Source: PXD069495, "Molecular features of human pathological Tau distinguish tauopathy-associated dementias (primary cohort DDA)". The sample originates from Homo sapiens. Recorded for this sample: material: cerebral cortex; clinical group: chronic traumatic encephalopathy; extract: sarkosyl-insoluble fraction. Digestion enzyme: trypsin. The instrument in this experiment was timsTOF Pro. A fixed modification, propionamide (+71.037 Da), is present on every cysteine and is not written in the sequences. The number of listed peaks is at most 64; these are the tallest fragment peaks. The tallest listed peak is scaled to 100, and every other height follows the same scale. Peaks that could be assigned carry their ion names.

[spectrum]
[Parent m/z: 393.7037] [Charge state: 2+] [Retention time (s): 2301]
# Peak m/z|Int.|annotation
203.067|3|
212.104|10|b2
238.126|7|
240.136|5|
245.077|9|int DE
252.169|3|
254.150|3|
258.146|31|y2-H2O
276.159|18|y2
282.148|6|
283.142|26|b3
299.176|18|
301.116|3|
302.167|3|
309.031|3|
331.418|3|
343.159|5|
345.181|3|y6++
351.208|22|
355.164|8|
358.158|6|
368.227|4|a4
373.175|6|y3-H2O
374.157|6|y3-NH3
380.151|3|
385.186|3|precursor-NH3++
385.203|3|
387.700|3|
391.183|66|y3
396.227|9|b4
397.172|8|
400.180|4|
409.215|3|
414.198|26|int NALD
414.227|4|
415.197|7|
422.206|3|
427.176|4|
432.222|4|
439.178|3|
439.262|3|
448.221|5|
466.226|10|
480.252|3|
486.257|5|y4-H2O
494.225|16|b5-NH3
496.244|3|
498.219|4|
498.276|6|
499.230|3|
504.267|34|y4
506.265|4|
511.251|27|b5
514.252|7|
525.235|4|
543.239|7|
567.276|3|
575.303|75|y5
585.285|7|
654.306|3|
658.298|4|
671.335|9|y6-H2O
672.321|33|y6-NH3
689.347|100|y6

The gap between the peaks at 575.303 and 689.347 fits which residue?
The difference is 114.044, which corresponds to asparagine (N), residue mass 114.043.

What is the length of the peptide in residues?
It contains 7 residues.

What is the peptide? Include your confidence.
PNALDEK [0.98]